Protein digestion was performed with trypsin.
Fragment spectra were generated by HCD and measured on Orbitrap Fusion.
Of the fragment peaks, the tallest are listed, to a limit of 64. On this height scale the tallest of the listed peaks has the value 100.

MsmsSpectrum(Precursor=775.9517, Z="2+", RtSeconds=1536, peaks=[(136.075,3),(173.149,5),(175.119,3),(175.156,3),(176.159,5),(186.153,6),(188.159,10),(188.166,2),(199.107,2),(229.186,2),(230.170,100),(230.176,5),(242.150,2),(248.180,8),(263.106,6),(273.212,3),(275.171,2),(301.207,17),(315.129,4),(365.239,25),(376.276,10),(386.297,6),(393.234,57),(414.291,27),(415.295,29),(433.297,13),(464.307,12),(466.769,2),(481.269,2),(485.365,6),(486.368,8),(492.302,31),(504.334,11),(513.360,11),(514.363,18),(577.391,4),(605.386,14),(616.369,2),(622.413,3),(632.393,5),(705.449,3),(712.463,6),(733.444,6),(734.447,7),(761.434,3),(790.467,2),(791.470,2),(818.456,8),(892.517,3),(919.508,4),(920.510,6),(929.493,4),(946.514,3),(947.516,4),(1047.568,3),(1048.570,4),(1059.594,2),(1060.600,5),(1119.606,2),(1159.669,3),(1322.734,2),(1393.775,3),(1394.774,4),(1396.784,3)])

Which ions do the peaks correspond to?
y1 +K[TMT6plex] at 376.276, y2 +G at 433.297, y3 +A at 504.334, y4 +Q at 632.393, y5 +E at 761.434, y6 +G at 818.456, y7 +Q at 946.514, y8 +L at 1059.594, b1 +[TMT6plex]-Y at 393.234, b2 +V at 492.302, b3 +L at 605.386, b4 +Q at 733.444, b5 +G at 790.467, b6 +E at 919.508, b7 +Q at 1047.568, y7-NH3 at 929.493, a1 at 365.239, a2 at 464.307, a3 at 577.391, a4 at 705.449, internal QGE at 315.129, Y immonium at 136.075, whole tag at 230.170

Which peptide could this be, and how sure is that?
[TMT6plex]-YVLQGEQAGK[TMT6plex] (0.99)

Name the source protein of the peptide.
Cadherin-5 (Cdh5, F1M7E5), residues 72 to 81.